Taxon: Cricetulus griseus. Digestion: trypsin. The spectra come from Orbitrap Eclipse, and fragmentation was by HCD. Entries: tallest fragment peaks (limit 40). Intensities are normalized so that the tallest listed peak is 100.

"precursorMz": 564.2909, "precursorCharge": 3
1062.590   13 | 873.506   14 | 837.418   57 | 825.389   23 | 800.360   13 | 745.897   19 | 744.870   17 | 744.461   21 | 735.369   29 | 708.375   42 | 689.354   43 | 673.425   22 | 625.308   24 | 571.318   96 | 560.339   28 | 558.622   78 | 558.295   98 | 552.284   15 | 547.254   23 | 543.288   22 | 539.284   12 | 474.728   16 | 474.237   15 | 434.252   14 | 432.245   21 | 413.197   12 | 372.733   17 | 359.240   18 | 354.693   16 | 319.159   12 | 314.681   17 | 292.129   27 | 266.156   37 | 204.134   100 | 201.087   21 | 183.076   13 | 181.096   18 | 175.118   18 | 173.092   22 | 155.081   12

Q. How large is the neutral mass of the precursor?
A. The expression (m/z − 1.00728) × 3 evaluates to 1689.851 Da.

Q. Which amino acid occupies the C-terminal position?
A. K = lysine.

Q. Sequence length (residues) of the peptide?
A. 15 residues in total.

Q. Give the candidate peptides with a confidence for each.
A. EAIKDC[Carbamidomethyl]TEALKLDGK
Confidence: 99%
Competing matches: -

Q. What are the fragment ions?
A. 204.134 = y2, 558.295 = prec-H2O+++, 558.622 = prec-NH3+++, 689.354 = y12++, 735.369 = b13-H2O++, 560.339 = y5, 625.308 = y11++, 673.425 = y6, 173.092 = a2, 432.245 = y4, 744.461 = y7, 201.087 = b2, 745.897 = y13++, 372.733 = y7++, 873.506 = y8, 183.076 = b2-H2O, 800.360 = b7-H2O, 539.284 = b5-H2O, 319.159 = y3